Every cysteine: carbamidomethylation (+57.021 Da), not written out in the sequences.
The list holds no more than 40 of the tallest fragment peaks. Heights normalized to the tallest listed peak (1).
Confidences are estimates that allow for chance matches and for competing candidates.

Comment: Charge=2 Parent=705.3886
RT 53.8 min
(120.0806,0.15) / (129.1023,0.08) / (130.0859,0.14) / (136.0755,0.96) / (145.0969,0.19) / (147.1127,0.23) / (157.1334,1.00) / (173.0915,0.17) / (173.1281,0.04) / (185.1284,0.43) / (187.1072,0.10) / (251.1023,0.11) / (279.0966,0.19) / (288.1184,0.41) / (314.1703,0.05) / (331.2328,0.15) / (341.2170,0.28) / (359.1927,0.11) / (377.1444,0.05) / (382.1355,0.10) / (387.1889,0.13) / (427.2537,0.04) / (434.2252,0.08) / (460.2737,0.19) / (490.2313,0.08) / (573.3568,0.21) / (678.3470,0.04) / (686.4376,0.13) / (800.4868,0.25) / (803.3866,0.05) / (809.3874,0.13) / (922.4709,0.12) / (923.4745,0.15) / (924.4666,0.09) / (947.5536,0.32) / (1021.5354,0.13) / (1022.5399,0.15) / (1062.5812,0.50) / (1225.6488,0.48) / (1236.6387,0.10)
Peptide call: ALYDFNLIEAIK (prob. 99%)
Matched intensity: 72%; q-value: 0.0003; Observed mass: 1408.763 Da
Annotation:
y_1 147.1127
y_3 331.2328
y_4 460.2737
y_5 573.3568
y_6 686.4376
y_7 800.4868
y_8 947.5536
y_9 1062.5812
y_10 1225.6488
b_2 185.1284
y_1-H2O 129.1023
y_1-NH3 130.0859
a_2 157.1334
YD-CO internal 251.1023
YD internal 279.0966
IEA internal 314.1703
NLI internal 341.2170
DFN internal 377.1444
LIEA internal 427.2537
DFNL internal 490.2313
Imm-F 120.0806
Imm-Y 136.0755
Likely also present: TADVVIMMLDATK/2 at m/z 704.37, with b_2 173.0915, b_3 288.1184, b_4 387.1889, y_4 434.2252, y_6 678.3470, y_7 809.3874, y_8 922.4709, y_9 1021.5354

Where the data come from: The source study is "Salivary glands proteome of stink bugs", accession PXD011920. Conditions of this sample: material: salivary glands (mature females); extract: soluble protein, trypsin digest. Digestion protease: trypsin. Source instrument: Q Exactive Plus.